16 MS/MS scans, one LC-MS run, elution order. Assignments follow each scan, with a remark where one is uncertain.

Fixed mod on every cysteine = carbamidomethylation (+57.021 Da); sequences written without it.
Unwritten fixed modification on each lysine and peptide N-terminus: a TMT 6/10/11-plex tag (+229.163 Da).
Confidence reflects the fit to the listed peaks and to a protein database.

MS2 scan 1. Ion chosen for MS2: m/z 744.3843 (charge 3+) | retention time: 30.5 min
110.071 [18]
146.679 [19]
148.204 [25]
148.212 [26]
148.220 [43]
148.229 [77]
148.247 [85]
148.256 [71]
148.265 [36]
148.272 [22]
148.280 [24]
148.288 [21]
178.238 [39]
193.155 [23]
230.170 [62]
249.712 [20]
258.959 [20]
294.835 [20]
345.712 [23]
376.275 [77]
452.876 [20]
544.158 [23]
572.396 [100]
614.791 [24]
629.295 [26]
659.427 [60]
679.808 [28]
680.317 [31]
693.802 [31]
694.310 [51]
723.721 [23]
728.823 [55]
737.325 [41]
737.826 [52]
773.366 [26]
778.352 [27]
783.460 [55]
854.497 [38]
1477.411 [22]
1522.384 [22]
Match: RDYTGCSTSESVSPVK [0.90]
Mass error: +0.2 ppm
Matched intensity: 30%
Bond coverage: 5 of 15
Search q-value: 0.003
Protein's organism: Felis catus
Peaks accounted for:
230.170 tag ion
376.275 y1
572.396 y3
629.295 b9^2
659.427 y4
737.325 b11^2
737.826 b11^2 13C
778.352 b12-17^2

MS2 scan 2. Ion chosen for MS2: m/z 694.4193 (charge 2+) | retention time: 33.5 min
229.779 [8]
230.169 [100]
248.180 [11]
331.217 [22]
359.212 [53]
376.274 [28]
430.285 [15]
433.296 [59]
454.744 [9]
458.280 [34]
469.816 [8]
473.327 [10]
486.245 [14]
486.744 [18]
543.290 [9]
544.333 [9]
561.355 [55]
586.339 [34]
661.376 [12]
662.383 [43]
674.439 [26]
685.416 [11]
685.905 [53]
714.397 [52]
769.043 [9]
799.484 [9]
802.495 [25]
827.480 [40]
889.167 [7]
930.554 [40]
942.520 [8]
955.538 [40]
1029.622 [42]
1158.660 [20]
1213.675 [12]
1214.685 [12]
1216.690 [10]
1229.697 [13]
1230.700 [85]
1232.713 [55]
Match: EVQQLQGK [0.99]
Mass error: +0.3 ppm
Matched intensity: 67%
Bond coverage: 7 of 7
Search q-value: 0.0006
Protein's organism: Felis catus
Peaks accounted for:
230.169 tag ion
331.217 a1
359.212 b1
376.274 y1
430.285 a2
433.296 y2
458.280 b2
544.333 y3-17
561.355 y3
586.339 b3
674.439 y4
685.416 p-18^2
685.905 p-17^2
714.397 b4
799.484 a5
802.495 y5
827.480 b5
930.554 y6
955.538 b6
1029.622 y7

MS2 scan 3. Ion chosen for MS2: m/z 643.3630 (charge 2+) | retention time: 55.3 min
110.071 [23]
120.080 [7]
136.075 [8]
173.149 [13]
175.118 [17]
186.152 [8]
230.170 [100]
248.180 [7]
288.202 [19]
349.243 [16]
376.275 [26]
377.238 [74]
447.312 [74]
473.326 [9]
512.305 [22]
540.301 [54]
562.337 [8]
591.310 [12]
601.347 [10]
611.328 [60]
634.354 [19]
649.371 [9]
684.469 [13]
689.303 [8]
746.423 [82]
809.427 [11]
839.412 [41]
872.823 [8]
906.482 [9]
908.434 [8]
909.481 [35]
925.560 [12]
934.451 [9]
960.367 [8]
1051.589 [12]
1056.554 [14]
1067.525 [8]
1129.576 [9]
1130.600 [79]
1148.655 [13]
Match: FYPSDAK [0.99]
Mass error: -0.4 ppm
Matched intensity: 59%
Bond coverage: 6 of 6
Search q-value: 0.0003
Protein's organism: Felis catus
Peaks accounted for:
120.080 Imm-F
136.075 Imm-Y
230.170 tag ion
349.243 a1
376.275 y1
377.238 b1
447.312 y2
512.305 a2
540.301 b2
562.337 y3
634.354 p-18^2
649.371 y4
746.423 y5
839.412 b5
909.481 y6

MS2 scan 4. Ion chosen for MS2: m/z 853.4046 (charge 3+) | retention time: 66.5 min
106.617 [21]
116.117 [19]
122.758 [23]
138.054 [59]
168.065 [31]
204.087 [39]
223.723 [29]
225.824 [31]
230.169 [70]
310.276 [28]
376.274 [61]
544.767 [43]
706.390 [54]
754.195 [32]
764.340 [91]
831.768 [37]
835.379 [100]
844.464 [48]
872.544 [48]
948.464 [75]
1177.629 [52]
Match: SATCDALTGACLNCQENSK [0.90]
Mass error: -2.2 ppm
Matched intensity: 45%
Bond coverage: 5 of 18
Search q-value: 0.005
Protein's organism: Felis catus
Peaks accounted for:
230.169 tag ion
376.274 y1
706.390 y4
764.340 b5
835.379 b6
948.464 b7

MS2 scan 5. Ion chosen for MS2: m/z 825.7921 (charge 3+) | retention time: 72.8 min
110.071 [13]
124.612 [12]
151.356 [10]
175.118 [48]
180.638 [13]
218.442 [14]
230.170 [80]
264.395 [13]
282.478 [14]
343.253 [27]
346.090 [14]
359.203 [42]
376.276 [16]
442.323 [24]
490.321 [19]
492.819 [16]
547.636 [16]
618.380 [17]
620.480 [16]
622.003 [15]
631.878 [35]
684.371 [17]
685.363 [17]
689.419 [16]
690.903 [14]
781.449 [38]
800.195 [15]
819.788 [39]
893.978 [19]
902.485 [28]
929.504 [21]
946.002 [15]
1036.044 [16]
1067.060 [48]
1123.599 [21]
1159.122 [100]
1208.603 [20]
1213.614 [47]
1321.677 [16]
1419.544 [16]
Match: IFQASKEPNSNESPTVIR [0.90]
Mass error: +0.4 ppm
Matched intensity: 48%
Bond coverage: 8 of 17
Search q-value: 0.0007
Protein's organism: Felis catus
Peaks accounted for:
175.118 y1
230.170 tag ion
343.253 b1
490.321 b2
618.380 b3
631.878 b7^2
689.419 b4
819.788 p-18^3
893.978 y14^2
902.485 b12^2
929.504 y15^2
946.002 b13^2
1036.044 b15-18^2
1067.060 y17^2
1213.614 y11

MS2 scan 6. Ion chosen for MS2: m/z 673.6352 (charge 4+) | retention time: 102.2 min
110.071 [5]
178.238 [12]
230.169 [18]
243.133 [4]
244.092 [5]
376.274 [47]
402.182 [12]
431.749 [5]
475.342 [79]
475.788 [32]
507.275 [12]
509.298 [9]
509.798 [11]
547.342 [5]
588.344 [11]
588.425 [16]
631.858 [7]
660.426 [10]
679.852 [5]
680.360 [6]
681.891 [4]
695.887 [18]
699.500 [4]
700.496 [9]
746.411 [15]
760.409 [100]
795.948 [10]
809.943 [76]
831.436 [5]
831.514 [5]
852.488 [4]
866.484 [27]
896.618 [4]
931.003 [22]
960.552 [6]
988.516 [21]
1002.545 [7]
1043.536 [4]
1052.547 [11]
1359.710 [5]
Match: FESKPQSQEVIEDQIVK [0.99]
Mass error: +0.7 ppm
Matched intensity: 76%
Bond coverage: 12 of 16
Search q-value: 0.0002
Protein's organism: Felis catus
Peaks accounted for:
230.169 tag ion
243.133 internal IE
244.092 internal DQ
376.274 y1
475.342 y2
475.788 b4^2
588.344 b6^2
588.425 y3
631.858 b7^2
695.887 b8^2
760.409 b9^2
809.943 b10^2
831.514 y5
866.484 b11^2
931.003 b12^2
960.552 y6
988.516 b13^2
1043.536 b14-18^2
1052.547 b14^2

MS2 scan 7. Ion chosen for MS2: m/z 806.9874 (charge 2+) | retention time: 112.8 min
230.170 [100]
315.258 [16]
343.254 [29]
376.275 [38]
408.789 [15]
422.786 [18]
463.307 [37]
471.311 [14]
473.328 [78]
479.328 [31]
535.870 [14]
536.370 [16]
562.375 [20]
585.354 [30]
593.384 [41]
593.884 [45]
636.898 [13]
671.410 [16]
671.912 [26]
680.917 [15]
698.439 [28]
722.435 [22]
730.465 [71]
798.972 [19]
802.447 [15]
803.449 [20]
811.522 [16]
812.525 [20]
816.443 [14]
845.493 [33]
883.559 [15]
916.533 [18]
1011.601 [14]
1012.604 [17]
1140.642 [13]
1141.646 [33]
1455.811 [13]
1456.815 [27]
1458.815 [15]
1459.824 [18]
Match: IQNILAEEPK [0.99]
Mass error: +0.1 ppm
Matched intensity: 39%
Bond coverage: 8 of 9
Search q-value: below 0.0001
Protein's organism: Felis catus
Peaks accounted for:
230.170 tag ion
315.258 a1
343.254 b1
376.275 y1
471.311 b2
473.328 y2
585.354 b3
698.439 b4
802.447 y5
811.522 b5
1011.601 b7
1012.604 b7 13C
1140.642 b8

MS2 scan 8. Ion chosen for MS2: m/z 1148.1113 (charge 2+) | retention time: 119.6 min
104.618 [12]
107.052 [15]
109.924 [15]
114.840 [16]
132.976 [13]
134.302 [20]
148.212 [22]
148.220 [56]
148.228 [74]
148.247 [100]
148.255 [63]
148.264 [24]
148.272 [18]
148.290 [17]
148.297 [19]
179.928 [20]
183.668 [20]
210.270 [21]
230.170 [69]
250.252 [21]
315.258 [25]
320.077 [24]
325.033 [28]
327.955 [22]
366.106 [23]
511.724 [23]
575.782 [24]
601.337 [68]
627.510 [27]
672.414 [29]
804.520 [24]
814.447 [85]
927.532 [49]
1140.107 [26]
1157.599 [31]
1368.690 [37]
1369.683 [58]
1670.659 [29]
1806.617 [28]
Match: IEEVNLPDNINEGQVQVR [0.60]
Peaks accounted for:
230.170 tag ion
315.258 a1
601.337 b3
814.447 b5
927.532 b6
1368.690 y12
1369.683 y12 13C

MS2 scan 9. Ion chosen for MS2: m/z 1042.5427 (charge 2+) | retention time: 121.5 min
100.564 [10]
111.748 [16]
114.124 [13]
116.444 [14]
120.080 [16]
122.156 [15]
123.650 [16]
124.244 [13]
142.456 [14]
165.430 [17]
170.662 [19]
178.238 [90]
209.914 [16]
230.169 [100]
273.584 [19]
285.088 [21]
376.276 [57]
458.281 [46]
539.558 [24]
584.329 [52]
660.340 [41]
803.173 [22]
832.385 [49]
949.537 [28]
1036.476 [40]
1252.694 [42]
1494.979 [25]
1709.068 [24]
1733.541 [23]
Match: IDSDGDGFVTTEELK [0.90]
Mass error: -0.9 ppm
Matched intensity: 47%
Bond coverage: 6 of 14
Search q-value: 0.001
Protein's organism: Felis catus
Peaks accounted for:
120.080 Imm-F
230.169 tag ion
376.276 y1
458.281 b2
660.340 b4
832.385 b6
949.537 y6
1036.476 b8
1252.694 y9

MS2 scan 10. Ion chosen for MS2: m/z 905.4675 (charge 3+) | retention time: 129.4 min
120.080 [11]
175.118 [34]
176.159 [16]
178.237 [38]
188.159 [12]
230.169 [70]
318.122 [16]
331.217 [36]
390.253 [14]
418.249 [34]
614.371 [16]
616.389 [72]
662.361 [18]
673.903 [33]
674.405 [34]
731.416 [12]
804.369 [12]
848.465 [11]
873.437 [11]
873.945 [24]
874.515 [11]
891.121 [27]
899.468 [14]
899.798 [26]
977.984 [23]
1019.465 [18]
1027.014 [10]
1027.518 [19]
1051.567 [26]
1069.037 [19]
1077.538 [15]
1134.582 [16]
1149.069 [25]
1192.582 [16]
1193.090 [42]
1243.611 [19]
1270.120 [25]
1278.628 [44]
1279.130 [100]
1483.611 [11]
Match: TSPCETNFSDDKLVTLLCR [0.99]
Mass error: -0.5 ppm
Matched intensity: 60%
Bond coverage: 11 of 18
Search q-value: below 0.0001
Protein's organism: Felis catus
Peaks accounted for:
120.080 Imm-F
175.118 y1
230.169 tag ion
318.122 y2-17
331.217 b1
390.253 a2
418.249 b2
616.389 y8^2
662.361 y5
673.903 y9^2
674.405 y9^2 13C
731.416 y10^2
804.369 b5
848.465 y12^2
874.515 y7
899.468 p-18^3
899.798 p-18^3 13C
1019.465 b7
1027.014 b14^2
1027.518 b14^2 13C
1077.538 b15^2
1149.069 y17^2
1192.582 y18^2
1193.090 y18^2 13C
1483.611 b11

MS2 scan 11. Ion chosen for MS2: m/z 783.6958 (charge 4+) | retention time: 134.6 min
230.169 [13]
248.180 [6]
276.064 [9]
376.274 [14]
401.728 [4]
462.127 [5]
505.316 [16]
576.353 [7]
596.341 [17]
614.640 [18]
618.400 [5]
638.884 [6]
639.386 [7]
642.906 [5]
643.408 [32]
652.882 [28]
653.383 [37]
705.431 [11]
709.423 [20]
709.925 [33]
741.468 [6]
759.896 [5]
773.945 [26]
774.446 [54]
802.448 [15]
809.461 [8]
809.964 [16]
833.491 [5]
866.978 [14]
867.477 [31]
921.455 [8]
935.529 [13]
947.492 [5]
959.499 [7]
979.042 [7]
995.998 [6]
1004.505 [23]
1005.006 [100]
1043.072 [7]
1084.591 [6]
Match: ETLELLKPVGSEDSQTLQSLEK [0.90]
Mass error: -1.3 ppm
Matched intensity: 21%
Bond coverage: 10 of 21
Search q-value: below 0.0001
Protein's organism: Felis catus
Peaks accounted for:
230.169 tag ion
376.274 y1
505.316 y2
618.400 y3
643.408 b7^2
705.431 y4
741.468 b9^2
833.491 y5
935.529 b13^2
979.042 b14^2
1043.072 b15^2
1084.591 b16-18^2

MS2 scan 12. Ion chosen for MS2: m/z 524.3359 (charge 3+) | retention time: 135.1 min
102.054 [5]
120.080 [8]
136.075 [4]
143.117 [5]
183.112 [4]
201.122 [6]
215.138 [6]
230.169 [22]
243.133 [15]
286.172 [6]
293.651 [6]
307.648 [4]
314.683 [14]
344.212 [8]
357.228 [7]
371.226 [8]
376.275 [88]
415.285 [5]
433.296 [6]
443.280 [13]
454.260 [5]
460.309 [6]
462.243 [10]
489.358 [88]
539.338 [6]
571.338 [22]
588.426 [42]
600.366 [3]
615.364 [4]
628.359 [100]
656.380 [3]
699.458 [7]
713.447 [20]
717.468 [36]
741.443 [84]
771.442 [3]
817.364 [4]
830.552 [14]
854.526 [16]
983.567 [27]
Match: NVQGIIEVLK [0.99]
Mass error: -0.1 ppm
Matched intensity: 84%
Bond coverage: 9 of 9
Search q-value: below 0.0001
Protein's organism: Felis catus
Peaks accounted for:
102.054 Imm-E
215.138 internal IE-28
230.169 tag ion
243.133 internal IE
344.212 b1
376.275 y1
415.285 a2
443.280 b2
489.358 y2
571.338 b3
588.426 y3
600.366 a4
628.359 b4
699.458 y4-18
713.447 a5
717.468 y4
741.443 b5
830.552 y5
854.526 b6
983.567 b7

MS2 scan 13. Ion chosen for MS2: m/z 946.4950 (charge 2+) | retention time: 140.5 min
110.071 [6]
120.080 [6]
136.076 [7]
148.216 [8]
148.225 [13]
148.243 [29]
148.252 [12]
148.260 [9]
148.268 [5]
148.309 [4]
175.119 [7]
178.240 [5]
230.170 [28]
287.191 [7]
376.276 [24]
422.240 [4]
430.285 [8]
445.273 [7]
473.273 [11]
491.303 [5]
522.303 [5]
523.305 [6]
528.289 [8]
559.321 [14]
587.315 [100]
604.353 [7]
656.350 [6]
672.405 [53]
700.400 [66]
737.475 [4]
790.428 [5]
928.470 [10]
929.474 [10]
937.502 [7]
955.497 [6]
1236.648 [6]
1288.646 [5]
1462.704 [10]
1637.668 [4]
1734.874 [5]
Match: SLSSWFGLEQPAAGGR [0.90]
Mass error: -1.9 ppm
Matched intensity: 20%
Bond coverage: 7 of 15
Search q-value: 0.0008
Protein's organism: Felis catus
Peaks accounted for:
120.080 Imm-F
175.119 y1
230.170 tag ion
430.285 b2
528.289 y6
604.353 b4
656.350 y7
790.428 b5
937.502 b6
955.497 y10
1236.648 b9
1288.646 y12
1462.704 y14

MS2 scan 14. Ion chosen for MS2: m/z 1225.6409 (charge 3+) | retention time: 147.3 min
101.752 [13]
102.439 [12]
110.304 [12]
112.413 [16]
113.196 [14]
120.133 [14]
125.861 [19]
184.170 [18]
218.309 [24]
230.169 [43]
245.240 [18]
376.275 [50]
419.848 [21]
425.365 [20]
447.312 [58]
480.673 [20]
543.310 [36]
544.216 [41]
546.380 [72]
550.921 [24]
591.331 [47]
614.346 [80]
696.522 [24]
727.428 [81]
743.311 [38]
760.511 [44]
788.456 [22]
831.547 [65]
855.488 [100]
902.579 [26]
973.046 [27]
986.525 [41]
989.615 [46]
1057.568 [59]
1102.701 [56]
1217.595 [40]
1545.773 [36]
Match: ANQAIQMACQSLGEPGCTQAQVLSAATIVAK [0.99]
Mass error: +0.4 ppm
Matched intensity: 71%
Bond coverage: 16 of 30
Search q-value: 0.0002
Protein's organism: Felis catus
Peaks accounted for:
230.169 tag ion
376.275 y1
447.312 y2
543.310 b3
544.216 internal PGCTQ
546.380 y3
614.346 b4
727.428 b5
760.511 y5
831.547 y6
855.488 b6
902.579 y7
986.525 b7
989.615 y8
1057.568 b8
1102.701 y9
1217.595 b9
1545.773 b12

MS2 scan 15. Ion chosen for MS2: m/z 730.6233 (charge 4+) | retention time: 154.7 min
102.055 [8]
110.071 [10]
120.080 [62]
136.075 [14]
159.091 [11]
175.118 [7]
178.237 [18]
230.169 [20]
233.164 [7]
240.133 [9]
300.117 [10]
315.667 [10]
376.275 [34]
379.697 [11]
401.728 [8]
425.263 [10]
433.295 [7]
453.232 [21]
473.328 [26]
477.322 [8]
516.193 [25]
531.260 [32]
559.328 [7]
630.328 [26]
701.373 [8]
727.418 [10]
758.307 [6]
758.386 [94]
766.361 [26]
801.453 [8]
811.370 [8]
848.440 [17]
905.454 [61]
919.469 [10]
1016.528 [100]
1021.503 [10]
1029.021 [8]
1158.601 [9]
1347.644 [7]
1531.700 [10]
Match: DADVQFLASVLPSDTDPAFFEHLR [0.99]
Mass error: -0.4 ppm
Matched intensity: 69%
Bond coverage: 11 of 23
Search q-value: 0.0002
Protein's organism: Felis catus
Peaks accounted for:
102.055 Imm-E
110.071 Imm-H
120.080 Imm-F
175.118 y1
230.169 tag ion
300.117 internal PSD
425.263 y3
516.193 internal PSDTD
531.260 b3
630.328 b4
701.373 y5
758.386 b5
766.361 y13^2
848.440 y6
905.454 b6
919.469 y7
1016.528 y8
1158.601 b9-18
1531.700 y13

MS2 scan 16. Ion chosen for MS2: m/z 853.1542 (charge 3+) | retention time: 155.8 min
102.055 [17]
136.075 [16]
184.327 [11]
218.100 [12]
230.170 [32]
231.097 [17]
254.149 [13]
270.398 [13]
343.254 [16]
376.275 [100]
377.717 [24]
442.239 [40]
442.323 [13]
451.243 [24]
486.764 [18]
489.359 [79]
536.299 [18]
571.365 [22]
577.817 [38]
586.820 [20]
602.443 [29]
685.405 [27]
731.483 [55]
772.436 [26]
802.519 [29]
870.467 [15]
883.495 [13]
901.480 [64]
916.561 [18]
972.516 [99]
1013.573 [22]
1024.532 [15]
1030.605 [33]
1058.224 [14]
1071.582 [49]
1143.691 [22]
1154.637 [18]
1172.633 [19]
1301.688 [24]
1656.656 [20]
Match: IVENSEAVTEILNNAELLK [0.99]
Mass error: -0.3 ppm
Matched intensity: 72%
Bond coverage: 18 of 18
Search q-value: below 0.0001
Protein's organism: Felis catus
Peaks accounted for:
102.055 Imm-E
230.170 tag ion
231.097 internal TE
343.254 b1
376.275 y1
442.323 b2
489.359 y2
571.365 b3
602.443 y3
685.405 b4
731.483 y4
772.436 b5
802.519 y5
901.480 b6
916.561 y6
972.516 b7
1013.573 y7-17
1030.605 y7
1071.582 b8
1143.691 y8
1154.637 b9-18
1172.633 b9
1301.688 b10

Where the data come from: In terms of species, the sample is from Felis catus. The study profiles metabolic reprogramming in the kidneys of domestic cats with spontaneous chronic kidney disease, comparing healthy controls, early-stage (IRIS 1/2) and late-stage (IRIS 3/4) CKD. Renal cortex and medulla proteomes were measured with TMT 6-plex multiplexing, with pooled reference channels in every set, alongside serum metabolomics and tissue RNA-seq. Sample conditions: material: kidney cortex. Proteolytic enzyme: trypsin. Note that the instrument was Orbitrap Fusion Lumos.